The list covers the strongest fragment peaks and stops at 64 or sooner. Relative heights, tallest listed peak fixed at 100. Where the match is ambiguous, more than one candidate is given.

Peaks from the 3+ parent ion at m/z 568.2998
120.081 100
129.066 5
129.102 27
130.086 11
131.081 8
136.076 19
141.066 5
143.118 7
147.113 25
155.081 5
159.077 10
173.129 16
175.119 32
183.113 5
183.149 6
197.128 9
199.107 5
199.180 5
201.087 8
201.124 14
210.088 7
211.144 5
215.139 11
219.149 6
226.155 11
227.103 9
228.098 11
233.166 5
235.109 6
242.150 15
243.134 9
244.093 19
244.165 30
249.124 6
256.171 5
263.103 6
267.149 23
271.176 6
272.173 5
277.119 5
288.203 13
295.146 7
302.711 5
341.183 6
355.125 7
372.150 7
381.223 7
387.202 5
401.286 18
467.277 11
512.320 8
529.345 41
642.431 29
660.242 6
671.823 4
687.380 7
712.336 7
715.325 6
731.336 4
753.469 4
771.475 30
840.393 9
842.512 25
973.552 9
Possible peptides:
  GTSIQDQMAEIQLIR 99%
Mods: none | Formula: C71H123N21O25S | Precursor mass error: +3.3 ppm | Explained intensity: 33% | Bonds covered: 9 of 14 | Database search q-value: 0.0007 | Source protein: TOG domain-containing protein (gcn-1, B3CJ34)
Marked peaks: y4 = 529.345, y1 = 175.119, y6 = 771.475, y5 = 642.431, y7 = 842.512, y3 = 401.286, y2 = 288.203, b3-H2O = 228.098, b2 = 159.077, y8 = 973.552, y4-NH3 = 512.320, a2 = 131.081, internal-QDQ = 372.150, y2-NH3 = 271.176, b4-H2O = 341.183, b2-H2O = 141.066, y6-H2O = 753.469

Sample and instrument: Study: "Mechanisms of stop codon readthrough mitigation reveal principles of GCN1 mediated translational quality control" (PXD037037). Species in the dataset: Caenorhabditis elegans and Homo sapiens. Proteolysis: trypsin. The peptide ions were fragmented by HCD; the mass spectrometer was Q Exactive HF.